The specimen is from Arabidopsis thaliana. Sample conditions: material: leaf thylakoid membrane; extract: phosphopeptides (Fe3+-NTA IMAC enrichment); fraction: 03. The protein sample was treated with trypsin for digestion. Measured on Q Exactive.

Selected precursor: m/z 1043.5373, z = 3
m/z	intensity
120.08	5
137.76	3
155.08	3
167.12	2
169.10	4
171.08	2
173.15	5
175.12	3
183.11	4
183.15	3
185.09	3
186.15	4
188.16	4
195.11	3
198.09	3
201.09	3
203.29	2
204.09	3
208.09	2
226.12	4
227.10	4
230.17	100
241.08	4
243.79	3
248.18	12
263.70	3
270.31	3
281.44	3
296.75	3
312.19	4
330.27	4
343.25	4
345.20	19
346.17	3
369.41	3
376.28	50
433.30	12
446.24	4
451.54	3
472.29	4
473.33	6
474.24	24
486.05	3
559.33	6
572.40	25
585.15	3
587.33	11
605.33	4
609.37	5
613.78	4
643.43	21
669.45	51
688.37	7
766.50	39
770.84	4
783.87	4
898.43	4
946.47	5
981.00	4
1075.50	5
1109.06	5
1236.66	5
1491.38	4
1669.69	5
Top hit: [TMT6plex]-DELTEEESLSGK[TMT6plex]DY[Phospho]LDPPPVK[TMT6plex] (toss-up, 60%); alternatively [TMT6plex]-DELTEEES[Phospho]LSGK[TMT6plex]DYLDPPPVK[TMT6plex] (long shot, 25%); alternatively [TMT6plex]-DELTEEESLS[Phospho]GK[TMT6plex]DYLDPPPVK[TMT6plex] (long shot, 10%)
Too few site-determining ions to place the modification firmly.
Observed mass: 3127.590 Da
Peak annotations, assuming the first:
- y1, 376.28
- y3, 572.40
- y4, 669.45
- y5, 766.50
- b1, 345.20
- b2, 474.24
- b3, 587.33
- b4, 688.37
- b6, 946.47
- b7, 1075.50
- a2, 446.24
- a3, 559.33
- int PP-CO, 167.12
- int PP, 195.11
- whole tag, 230.17